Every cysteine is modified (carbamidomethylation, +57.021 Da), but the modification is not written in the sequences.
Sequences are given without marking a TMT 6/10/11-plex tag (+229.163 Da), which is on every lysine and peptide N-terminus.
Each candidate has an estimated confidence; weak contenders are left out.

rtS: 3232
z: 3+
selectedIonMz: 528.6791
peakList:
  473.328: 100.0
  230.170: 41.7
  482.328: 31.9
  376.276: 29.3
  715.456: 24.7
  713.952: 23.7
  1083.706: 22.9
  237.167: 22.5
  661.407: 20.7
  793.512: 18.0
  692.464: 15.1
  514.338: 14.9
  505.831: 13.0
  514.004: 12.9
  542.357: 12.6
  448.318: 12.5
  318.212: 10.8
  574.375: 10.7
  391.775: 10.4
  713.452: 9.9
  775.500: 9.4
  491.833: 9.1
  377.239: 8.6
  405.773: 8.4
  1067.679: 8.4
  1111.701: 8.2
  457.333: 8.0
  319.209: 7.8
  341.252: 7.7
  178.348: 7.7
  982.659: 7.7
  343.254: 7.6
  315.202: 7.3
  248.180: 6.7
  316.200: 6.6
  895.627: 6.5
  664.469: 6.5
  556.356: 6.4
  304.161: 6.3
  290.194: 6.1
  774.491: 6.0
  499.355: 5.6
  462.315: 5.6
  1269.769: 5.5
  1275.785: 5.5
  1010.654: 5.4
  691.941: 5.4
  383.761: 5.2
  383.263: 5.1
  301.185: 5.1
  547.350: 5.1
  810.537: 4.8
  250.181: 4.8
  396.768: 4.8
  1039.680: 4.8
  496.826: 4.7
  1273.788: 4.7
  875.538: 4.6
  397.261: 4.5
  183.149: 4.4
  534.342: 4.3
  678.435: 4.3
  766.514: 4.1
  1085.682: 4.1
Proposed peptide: LRPLTLSTPK
Chance of being right: 90%
Chemical formula: C67[13C]8H132N16[15N]2O18
Calculated mass: 1583.0176 Da
Mass error: -1.3 ppm
Stretches of unproven order: P3-L4
Labelled peaks:
* 230.170 = intact tag
* 237.167 = y2++
* 250.181 = b2++
* 290.194 = b3-NH3++
* 343.254 = b1
* 376.276 = y1
* 396.768 = b5-H2O++
* 397.261 = b5-NH3++
* 405.773 = b5++
* 462.315 = b6++
* 473.328 = y2
* 482.328 = b2-NH3
* 496.826 = b7-H2O++
* 499.355 = b2
* 505.831 = b7++
* 547.350 = b8-H2O++
* 556.356 = b8++
* 574.375 = y3
* 661.407 = y4
* 692.464 = b4-NH3
* 774.491 = y5
* 793.512 = b5-NH3
* 810.537 = b5
* 875.538 = y6
* 982.659 = a7
* 1010.654 = b7
* 1083.706 = a8
* 1085.682 = y8
* 1111.701 = b8

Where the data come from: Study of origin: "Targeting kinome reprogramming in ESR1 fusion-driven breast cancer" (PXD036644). Species listed for the study: Homo sapiens and Mus musculus. Experimental condition: material: patient-derived xenograft tumor; clinical group: ER-positive breast cancer; fraction: 05. Peptides were generated by digestion with trypsin. The fragmentation method was HCD, and the measurements were made on LTQ Orbitrap.